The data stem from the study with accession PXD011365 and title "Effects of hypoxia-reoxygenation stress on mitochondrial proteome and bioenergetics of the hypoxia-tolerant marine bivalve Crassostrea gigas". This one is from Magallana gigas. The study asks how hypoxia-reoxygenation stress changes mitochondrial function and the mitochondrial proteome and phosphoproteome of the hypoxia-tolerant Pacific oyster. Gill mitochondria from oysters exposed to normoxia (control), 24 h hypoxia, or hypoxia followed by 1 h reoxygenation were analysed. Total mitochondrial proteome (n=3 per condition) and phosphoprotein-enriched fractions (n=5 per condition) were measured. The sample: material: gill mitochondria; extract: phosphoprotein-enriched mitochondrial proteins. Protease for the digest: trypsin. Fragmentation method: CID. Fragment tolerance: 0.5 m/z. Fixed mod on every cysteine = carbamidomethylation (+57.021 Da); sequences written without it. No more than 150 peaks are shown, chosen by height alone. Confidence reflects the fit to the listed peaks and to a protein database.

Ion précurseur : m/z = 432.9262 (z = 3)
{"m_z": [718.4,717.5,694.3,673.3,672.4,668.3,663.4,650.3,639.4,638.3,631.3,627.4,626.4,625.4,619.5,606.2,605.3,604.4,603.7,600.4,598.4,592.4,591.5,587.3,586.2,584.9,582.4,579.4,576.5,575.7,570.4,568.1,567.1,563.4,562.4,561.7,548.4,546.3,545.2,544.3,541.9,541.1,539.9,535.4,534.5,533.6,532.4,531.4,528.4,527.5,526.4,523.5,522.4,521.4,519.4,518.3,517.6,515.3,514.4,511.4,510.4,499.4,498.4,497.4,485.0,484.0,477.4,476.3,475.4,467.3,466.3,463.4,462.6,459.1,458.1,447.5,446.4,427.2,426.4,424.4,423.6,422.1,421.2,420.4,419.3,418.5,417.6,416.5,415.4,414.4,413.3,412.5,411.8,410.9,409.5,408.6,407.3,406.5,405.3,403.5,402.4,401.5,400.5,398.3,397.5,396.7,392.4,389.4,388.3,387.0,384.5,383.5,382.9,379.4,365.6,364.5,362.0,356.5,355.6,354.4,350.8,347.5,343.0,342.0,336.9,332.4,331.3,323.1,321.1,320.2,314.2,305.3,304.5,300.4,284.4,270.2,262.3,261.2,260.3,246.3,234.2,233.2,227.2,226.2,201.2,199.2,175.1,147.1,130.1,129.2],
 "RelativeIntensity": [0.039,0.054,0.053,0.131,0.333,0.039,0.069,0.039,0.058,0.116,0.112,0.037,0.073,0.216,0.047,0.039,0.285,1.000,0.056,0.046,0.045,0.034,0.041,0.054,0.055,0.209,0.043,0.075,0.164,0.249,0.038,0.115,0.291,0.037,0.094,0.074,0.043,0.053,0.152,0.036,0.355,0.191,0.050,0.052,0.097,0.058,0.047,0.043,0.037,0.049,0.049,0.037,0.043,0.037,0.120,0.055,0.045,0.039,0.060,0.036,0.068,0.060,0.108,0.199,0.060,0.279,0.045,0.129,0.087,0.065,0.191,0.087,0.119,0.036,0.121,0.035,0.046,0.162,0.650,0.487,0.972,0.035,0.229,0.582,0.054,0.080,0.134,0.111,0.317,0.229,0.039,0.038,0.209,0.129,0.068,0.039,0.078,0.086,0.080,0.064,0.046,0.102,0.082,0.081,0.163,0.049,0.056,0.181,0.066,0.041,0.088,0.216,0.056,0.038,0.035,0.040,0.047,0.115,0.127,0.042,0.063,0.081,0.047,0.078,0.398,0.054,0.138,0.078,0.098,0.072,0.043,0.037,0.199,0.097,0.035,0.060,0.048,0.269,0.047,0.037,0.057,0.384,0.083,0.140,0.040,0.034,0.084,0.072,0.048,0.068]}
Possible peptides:
* RLLNKPEDALK: 99%
Formula: C57H101N17O17
Theoretical neutral mass: 1295.7561 Da
Observed mass: 1295.757 Da
Order not fixed by the main ion series: R1-L2, L3-N4, P6-E7
Ion assignments: 147.1 y1 | 260.3 y2 | 270.2 b2 | 331.3 y3 | 336.9 y6++ | 426.4 b7++ | 446.4 y4 | 484.0 b8++ | 497.4 b4 | 519.4 b9++ | 625.4 b5 | 626.4 b5 isotope | 672.4 y6 | 673.3 y6 isotope